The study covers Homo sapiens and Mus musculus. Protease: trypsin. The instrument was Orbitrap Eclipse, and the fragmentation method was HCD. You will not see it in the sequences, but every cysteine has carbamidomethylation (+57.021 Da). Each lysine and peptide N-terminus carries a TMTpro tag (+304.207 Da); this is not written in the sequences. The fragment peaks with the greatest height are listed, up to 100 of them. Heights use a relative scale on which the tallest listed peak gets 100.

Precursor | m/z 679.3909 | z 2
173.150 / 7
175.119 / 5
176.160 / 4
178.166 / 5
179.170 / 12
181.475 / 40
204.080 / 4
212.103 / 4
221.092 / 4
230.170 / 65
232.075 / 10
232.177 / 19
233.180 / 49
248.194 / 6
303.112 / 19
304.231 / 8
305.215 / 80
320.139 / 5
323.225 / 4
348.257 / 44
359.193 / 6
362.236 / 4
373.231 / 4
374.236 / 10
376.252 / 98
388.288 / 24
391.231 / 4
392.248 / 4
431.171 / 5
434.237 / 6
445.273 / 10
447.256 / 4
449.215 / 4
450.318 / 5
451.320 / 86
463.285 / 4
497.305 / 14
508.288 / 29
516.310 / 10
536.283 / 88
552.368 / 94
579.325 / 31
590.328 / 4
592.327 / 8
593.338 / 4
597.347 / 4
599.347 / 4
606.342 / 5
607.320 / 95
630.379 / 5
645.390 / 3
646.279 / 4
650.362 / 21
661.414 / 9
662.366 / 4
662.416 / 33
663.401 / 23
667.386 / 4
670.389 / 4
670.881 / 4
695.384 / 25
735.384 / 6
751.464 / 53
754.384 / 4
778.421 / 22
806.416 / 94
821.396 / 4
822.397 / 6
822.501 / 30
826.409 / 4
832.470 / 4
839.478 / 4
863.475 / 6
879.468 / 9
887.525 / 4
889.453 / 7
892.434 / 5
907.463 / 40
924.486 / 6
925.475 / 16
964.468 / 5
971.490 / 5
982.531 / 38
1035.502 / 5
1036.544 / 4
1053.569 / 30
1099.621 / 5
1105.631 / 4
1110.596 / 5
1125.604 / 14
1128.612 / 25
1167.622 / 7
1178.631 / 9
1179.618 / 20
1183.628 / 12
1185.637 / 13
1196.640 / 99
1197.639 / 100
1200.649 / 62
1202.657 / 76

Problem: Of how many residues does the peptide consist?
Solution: Length: 7 residues.

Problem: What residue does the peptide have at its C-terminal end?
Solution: Lysine, written K.

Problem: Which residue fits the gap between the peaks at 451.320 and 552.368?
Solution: The peaks are 101.048 apart, matching threonine (T) with residue mass 101.048.

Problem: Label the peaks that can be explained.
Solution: {"y1 +K": 451.320, "y2 +T": 552.368, "y4 +AQ": 751.464, "y5 +A": 822.501, "y6 +C": 982.531, "b1 +A": 376.252, "b2 +C": 536.283, "b3 +A": 607.320, "b5 +AQ": 806.416, "b6 +T": 907.463, "y3-H2O": 662.416, "y3-NH3": 663.401, "b6-H2O": 889.453, "a1": 348.257, "a2": 508.288, "a3": 579.325, "a5": 778.421, "a6": 879.468, "p-H2O++": 670.389, "p-NH3++": 670.881, "int. CA-CO": 204.080, "int. CA": 232.075, "int. CAA": 303.112, "int. CAAQ": 431.171, "whole tag": 305.215}

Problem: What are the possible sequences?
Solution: ACAAQTK
Assignment confidence: highly likely

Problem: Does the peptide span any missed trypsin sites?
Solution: The peptide contains none.